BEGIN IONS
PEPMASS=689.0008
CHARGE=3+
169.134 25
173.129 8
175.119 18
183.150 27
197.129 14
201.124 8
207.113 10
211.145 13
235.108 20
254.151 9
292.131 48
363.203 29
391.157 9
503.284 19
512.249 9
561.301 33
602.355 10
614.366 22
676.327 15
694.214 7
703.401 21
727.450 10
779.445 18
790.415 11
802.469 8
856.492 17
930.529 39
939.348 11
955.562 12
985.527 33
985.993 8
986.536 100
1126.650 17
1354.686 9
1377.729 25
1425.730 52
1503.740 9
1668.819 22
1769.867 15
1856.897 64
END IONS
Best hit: ESGYC(cam)DVQPVGAVTVGLEGK (prob. 0.90)
Mods: carbamidomethylation on C5
Calculated mass: 2063.9834 Da
Share of listed intensity explained: 16%
Bonds covered: 6 of 19
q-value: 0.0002
Protein match: Dihydroorotase (pyrC, A0ABY3ZA97)
Protein's organism: Streptomyces rimosus
What each peak is: 930.53 is y10, 703.40 is y7, 503.28 is y5, 1126.65 is y12, 939.35 is b8, 602.36 is y6, 802.47 is y8, 694.21 is b6-H2O

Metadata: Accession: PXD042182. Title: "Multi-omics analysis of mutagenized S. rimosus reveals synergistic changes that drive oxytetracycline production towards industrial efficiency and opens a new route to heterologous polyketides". Origin (species): Streptomyces rimosus subsp. rimosus. Experimental condition: material: cells. Protein digestion was performed with trypsin. Mass spectrometer used: Q Exactive HF. Peaks come from MaxQuant's processed lists, in which most multiply charged fragments are given as 1+.